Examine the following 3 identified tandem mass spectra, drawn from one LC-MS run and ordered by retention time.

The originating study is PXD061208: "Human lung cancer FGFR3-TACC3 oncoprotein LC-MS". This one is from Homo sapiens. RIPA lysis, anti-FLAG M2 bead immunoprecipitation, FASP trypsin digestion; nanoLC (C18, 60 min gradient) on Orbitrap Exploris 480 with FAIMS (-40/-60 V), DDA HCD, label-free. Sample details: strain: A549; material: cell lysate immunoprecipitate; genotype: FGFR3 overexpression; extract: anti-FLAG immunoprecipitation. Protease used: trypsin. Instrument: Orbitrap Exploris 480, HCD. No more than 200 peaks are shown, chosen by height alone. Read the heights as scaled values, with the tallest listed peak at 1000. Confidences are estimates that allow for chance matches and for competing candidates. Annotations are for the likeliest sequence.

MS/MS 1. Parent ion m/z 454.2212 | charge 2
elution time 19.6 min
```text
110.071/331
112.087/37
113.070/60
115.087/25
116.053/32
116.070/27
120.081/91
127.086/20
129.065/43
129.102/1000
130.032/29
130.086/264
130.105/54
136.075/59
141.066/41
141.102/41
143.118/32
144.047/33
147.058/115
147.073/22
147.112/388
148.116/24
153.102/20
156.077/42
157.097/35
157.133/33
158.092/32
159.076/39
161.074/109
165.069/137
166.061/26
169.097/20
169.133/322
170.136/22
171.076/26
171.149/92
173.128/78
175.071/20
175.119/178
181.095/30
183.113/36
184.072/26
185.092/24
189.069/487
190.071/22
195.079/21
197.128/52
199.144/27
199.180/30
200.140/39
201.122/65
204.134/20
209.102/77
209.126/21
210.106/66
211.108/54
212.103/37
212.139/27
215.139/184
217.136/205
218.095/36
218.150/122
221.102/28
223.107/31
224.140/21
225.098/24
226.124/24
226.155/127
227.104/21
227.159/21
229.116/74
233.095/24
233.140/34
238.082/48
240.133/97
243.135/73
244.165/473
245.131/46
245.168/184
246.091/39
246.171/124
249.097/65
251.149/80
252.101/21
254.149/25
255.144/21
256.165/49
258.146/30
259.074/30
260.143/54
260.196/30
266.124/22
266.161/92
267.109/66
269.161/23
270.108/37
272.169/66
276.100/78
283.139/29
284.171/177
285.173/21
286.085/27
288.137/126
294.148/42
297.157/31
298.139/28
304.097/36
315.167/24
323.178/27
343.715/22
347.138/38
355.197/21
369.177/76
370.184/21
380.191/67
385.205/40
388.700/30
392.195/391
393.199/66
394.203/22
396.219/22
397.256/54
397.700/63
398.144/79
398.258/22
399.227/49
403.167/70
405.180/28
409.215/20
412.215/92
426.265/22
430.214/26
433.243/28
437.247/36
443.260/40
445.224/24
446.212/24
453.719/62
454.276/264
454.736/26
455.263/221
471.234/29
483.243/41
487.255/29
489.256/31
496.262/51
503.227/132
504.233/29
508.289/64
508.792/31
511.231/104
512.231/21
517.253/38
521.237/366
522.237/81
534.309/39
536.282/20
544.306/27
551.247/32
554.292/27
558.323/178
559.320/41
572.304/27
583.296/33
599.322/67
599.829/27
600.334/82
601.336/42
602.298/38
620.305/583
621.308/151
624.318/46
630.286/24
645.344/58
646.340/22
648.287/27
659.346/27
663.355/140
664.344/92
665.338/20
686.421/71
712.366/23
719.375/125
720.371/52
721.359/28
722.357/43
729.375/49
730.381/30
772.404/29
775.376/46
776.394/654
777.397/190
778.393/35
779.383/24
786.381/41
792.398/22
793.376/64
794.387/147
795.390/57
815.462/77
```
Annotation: 147.112 y1 +K; 218.150 y2 +A; 392.195 y3 +C[+71.0371]; 521.237 y4 +E; 620.305 y5 +V; 719.375 y6 +V; 776.394 y7 +G; 388.700 y7++; 189.069 b2 +MG; 288.137 b3 +V; 129.102 y1-H2O; 130.086 y1-NH3; 200.140 y2-H2O; 201.122 y2-NH3; 503.227 y4-H2O; 602.298 y5-H2O; 380.191 y7-NH3++; 161.074 a2; 260.143 a3; 256.165 int GVV; 385.205 int GVVE; 403.167 int VEC[+71.0371]; 130.105 y1-H2O M+1; 148.116 y1 M+1; 190.071 b2 M+1; 393.199 y3 M+1; 394.203 y3 M+2; 504.233 y4-H2O M+1; 522.237 y4 M+1; 621.308 y5 M+1; 777.397 y7 M+1
Hits:
  MGVVEC[+71.0371]AK (confidence 90%)
Likely also present: M[Oxidation]QASIEKGGSLPK/3 at m/z 454.57, with 244.165 y2; 276.100 b2; 347.138 b3; 558.323 y6; 686.421 y7; 815.462 y8

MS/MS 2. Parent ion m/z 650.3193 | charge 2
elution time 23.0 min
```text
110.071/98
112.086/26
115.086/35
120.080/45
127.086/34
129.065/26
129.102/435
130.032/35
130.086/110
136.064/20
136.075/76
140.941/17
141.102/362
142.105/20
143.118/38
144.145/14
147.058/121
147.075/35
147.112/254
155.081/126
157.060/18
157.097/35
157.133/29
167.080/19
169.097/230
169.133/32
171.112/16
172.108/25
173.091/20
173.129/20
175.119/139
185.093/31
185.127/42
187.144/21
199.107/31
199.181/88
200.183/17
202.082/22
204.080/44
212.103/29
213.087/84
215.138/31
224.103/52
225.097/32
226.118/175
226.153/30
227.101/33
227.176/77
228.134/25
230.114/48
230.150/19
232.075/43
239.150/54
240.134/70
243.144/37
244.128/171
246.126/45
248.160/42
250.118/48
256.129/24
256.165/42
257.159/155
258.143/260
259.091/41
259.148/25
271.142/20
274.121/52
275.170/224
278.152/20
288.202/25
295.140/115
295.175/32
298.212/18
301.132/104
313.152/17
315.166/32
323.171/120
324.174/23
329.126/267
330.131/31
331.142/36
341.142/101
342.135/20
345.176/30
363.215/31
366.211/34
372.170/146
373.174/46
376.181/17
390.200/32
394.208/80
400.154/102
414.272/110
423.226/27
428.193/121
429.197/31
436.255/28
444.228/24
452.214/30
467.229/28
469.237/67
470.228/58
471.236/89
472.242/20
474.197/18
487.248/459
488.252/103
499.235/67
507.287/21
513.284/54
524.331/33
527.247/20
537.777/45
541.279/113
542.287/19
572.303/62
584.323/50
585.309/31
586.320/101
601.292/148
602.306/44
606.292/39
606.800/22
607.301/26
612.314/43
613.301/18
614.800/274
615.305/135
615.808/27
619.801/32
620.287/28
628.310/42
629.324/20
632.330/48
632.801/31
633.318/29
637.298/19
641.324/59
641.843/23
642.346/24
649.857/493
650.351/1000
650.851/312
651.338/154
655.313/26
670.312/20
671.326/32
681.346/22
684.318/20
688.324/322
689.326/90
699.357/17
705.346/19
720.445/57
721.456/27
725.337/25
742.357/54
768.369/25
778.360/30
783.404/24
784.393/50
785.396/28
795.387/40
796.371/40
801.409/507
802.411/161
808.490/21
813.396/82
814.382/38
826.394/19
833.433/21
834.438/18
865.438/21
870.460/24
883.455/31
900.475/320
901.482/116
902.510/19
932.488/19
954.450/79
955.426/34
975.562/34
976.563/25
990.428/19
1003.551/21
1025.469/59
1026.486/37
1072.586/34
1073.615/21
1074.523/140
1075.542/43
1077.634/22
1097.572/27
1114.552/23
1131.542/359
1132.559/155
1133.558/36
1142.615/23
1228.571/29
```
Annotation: 147.112 y1 +K; 275.170 y2 +Q; 390.200 y3 +D; 487.248 y4 +P; 601.292 y5 +N; 688.324 y6 +S; 801.409 y7 +L; 900.475 y8 +V; 1074.523 y9 +C[+71.0371]; 1131.542 y10 +G; 614.800 y11++ +P; 169.097 b2 +AP; 226.118 b3 +G; 499.235 b5 +C[+71.0371]V; 612.314 b6 +L; 813.396 b8 +SN; 1025.469 b10 +PD; 129.102 y1-H2O; 130.086 y1-NH3; 257.159 y2-H2O; 258.143 y2-NH3; 469.237 y4-H2O; 470.228 y4-NH3; 670.312 y6-H2O; 783.404 y7-H2O; 883.455 y8-NH3; 606.292 y11-NH3++; 795.387 b8-H2O; 796.371 b8-NH3; 141.102 a2; 471.236 a5; 584.323 a6; 785.396 a8; 127.086 int PG-CO; 155.081 int PG; 185.093 int PD-CO; 202.082 int SN; 204.080 int GC[+71.0371]-CO; 212.103 int NP; 213.087 int PD; 232.075 int GC[+71.0371]; 246.126 int C[+71.0371]V-CO; 274.121 int C[+71.0371]V; 315.166 int LSN; 329.126 int PGC[+71.0371]; 331.142 int GC[+71.0371]V; 341.142 int PDQ; 428.193 int PGC[+71.0371]V; 444.228 int GC[+71.0371]VL; 541.279 int PGC[+71.0371]VL; 628.310 int PGC[+71.0371]VLS; 142.105 a2 M+1; 259.148 y2-NH3 M+1; 330.131 int PGC[+71.0371] M+1; 429.197 int PGC[+71.0371]V M+1; 472.242 a5 M+1; 488.252 y4 M+1; 542.287 int PGC[+71.0371]VL M+1; 615.305 y11++ M+1; 615.808 y11++ M+2; 689.326 y6 M+1; 802.411 y7 M+1; 901.482 y8 M+1
Hits:
  APGC[+71.0371]VLSNPDQK (confidence 90%)

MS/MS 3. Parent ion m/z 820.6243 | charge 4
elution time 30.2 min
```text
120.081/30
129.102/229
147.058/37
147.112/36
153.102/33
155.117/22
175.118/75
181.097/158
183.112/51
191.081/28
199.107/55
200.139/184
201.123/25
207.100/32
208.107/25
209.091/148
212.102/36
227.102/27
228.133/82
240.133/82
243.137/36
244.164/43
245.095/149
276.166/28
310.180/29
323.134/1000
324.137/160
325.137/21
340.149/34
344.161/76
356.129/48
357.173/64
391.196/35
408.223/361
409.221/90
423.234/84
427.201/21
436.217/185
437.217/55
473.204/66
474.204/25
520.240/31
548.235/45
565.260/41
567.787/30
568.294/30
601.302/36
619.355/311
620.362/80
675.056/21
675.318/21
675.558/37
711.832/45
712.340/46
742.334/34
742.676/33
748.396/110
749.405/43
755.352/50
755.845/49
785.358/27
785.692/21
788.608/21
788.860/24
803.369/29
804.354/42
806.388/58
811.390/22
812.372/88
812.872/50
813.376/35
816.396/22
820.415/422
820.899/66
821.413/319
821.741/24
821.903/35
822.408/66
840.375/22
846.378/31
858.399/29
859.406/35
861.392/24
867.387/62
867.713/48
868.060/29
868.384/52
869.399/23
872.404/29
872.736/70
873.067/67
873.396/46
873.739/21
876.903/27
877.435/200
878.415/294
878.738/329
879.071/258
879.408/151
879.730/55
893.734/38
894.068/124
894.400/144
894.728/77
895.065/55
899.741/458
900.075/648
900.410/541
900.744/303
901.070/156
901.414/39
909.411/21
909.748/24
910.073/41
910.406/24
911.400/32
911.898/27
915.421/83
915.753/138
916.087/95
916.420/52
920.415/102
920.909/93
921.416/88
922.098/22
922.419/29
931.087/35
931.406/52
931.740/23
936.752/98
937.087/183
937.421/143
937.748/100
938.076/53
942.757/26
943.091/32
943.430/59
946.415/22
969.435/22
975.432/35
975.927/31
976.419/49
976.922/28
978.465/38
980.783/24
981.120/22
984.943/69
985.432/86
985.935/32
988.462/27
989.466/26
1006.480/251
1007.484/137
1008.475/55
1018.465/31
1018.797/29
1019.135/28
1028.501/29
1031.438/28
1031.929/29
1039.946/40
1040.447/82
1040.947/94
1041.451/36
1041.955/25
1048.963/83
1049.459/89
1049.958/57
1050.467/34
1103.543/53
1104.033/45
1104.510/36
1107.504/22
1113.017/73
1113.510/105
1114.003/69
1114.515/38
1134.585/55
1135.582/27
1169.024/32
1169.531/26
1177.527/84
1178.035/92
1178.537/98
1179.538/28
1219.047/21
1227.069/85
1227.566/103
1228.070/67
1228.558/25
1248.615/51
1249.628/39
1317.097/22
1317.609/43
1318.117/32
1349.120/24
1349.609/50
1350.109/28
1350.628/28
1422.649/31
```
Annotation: 175.118 y1 +R; 276.166 y2 +T; 423.234 y3 +F; 619.355 y5 +PV; 310.180 y5++; 748.396 y6 +E; 877.435 y7 +E; 1006.480 y8 +E; 1134.585 y9 +K; 567.787 y9++; 1248.615 y10 +N; 1422.649 y11 +C[+71.0371]; 711.832 y11++; 755.352 y12++ +S; 812.372 y13++ +N; 876.903 y14++ +E; 920.415 y15++ +S; 984.943 y16++ +E; 1048.963 y17++ +Q; 1113.017 y18++ +K; 742.334 y18+++; 1177.527 y19++ +E; 785.358 y19+++; 1227.069 y20++ +V; 867.387 y21+++ +M[+15.9949]; 1349.120 y22++ +P; 899.741 y22+++; 942.757 y23+++ +E; 1018.465 y25+++ +NL; 227.102 b2 +EP; 988.462 y8-H2O; 803.369 y13-H2O++; 911.400 y15-H2O++; 976.419 y16-NH3++; 1039.946 y17-H2O++; 1040.447 y17-NH3++; 1104.510 y18-NH3++; 1169.024 y19-NH3++; 209.091 b2-H2O; 323.134 b3-H2O; 436.217 b4-H2O; 565.260 b5-H2O; 909.411 b8-NH3; 199.107 a2; 200.139 int NL-CO; 212.102 int PN; 228.133 int NL; 245.095 int PM[+15.9949]; 344.161 int PM[+15.9949]V; 357.173 int NLE; 473.204 int EPM[+15.9949]V; 601.302 int PM[+15.9949]VEK; 120.081 imm F; 324.137 b3-H2O M+1; 325.137 b3-H2O M+2; 437.217 b4-H2O M+1; 474.204 int EPM[+15.9949]V M+1; 568.294 y9++ M+1; 620.362 y5 M+1; 712.340 y11++ M+1; 749.405 y6 M+1; 785.692 y19+++ M+1; 812.872 y13++ M+1; 813.376 y13++ M+2; 900.075 y22+++ M+1; 900.410 y22+++ M+2; 900.744 y22+++ M+3; 911.898 y15-H2O++ M+1; 920.909 y15++ M+1; 921.416 y15++ M+2; 943.091 y23+++ M+1; 943.430 y23+++ M+2; 976.922 y16-NH3++ M+1; 989.466 y8-H2O M+1; 1007.484 y8 M+1; 1018.797 y25+++ M+1; 1019.135 y25+++ M+2; 1040.947 y17-NH3++ M+1; 1041.451 y17-NH3++ M+2; 1041.955 y17-NH3++ M+3; 1049.459 y17++ M+1; 1049.958 y17++ M+2; 1050.467 y17++ M+3; 1113.510 y18++ M+1; 1114.003 y18++ M+2; 1135.582 y9 M+1; 1169.531 y19-NH3++ M+1; 1178.035 y19++ M+1; 1178.537 y19++ M+2; 1227.566 y20++ M+1; 1228.070 y20++ M+2; 1249.628 y10 M+1
Hits:
  EPNLEPM[+15.9949]VEKQESENSC[+71.0371]NKEEEPVFTR (confidence 90%)